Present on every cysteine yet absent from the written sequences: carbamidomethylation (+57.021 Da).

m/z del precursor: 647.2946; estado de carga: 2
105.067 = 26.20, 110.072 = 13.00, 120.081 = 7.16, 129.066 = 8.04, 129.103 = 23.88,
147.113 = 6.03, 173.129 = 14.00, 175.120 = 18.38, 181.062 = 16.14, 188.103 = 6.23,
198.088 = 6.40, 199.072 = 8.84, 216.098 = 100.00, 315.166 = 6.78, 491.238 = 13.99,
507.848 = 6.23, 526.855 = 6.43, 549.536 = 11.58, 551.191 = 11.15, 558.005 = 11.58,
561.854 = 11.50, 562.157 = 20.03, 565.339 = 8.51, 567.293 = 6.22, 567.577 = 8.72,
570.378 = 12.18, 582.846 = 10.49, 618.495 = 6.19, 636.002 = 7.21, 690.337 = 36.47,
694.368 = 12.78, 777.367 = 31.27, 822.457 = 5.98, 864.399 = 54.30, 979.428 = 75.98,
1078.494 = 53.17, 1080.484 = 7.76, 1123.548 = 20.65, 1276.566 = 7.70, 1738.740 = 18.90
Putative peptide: SQVDSSGAAGCVR, probability 0.99
Mods: only the fixed ones; Matched intensity: 57%; From protein: Uncharacterized protein (Tb07.29K4.600, Q57VR9); Position in protein: 123-135; Taxon: Trypanosoma brucei; Residues the ladder does not order: S1-Q2, G7-A9, G10-V12
Peak assignments: GA internal 129.066; y1+ 175.120; a2+ 188.103; b2-H2O+ 198.088; b2-NH3+ 199.072; b2+ 216.098; b3+ 315.166; y4+ 491.238; y7+ 690.337; y8+ 777.367; y9+ 864.399; y10+ 979.428; y11+ 1078.494

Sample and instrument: Derived from Trypanosoma brucei. Sample conditions: material: cells; time: bloodstream form. Digestion was done with trypsin. Spectra were acquired on Q Exactive. The peak lists were processed by MaxQuant, which moves fragments of known charge to their 1+ m/z.